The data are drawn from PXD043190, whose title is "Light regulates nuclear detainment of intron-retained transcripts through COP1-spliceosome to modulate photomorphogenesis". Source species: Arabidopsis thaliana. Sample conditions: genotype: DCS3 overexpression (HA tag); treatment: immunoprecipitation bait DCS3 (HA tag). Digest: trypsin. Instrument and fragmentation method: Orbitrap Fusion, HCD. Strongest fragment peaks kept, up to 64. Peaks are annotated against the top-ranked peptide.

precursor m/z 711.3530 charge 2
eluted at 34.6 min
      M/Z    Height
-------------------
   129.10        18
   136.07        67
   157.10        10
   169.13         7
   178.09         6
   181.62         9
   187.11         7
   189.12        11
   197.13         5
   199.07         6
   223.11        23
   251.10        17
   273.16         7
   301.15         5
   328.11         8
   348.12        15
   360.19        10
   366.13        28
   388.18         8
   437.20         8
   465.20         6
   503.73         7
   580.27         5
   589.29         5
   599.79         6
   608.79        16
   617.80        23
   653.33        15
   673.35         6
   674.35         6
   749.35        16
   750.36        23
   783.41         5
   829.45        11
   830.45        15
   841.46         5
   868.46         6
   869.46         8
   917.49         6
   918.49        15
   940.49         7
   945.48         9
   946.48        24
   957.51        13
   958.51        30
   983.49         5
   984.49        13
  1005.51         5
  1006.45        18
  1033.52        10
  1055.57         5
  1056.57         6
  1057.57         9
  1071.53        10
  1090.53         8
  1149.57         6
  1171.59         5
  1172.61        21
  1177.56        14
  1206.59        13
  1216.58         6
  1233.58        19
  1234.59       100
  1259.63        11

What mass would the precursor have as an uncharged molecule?
With 1.00728 as the proton mass, (m/z − 1.00728) × 2 = 1420.691 Da.

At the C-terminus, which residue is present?
A, alanine.

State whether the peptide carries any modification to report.
No.

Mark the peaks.
| m/z | ion |
|---|---|
| 189.12 | y(2) |
| 673.35 | y(8) |
| 829.45 | y(9) |
| 957.51 | y(10) |
| 1056.57 | y(11) |
| 1171.59 | y(12) |
| 251.10 | b(2) |
| 366.13 | b(3) |
| 465.20 | b(4) |
| 749.35 | b(6) |
| 945.48 | b(8) |
| 1233.58 | b(12) |
| 940.49 | y(10)-NH3 |
| 348.12 | b(3)-H2O |
| 1071.53 | b(10)-H2O |
| 580.27 | b(11)-NH3^2+ |
| 223.11 | a(2) |
| 437.20 | a(4) |
| 917.49 | a(8) |
| 301.15 | internal GSGV |
| 136.07 | Y immonium |

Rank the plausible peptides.
YSDVQRPVSGSGVA (very high, 99%)

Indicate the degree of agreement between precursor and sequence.
Expected m/z 711.3546; deviation -2.3 ppm.

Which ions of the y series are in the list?
y2, y8, y9, y10, y11 and y12.

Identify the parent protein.
YTH domain-containing protein ECT2 (ECT2, Q9LJE5), residues 260 to 273; it is shared, with other genes numbering 1.

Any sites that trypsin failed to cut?
None present.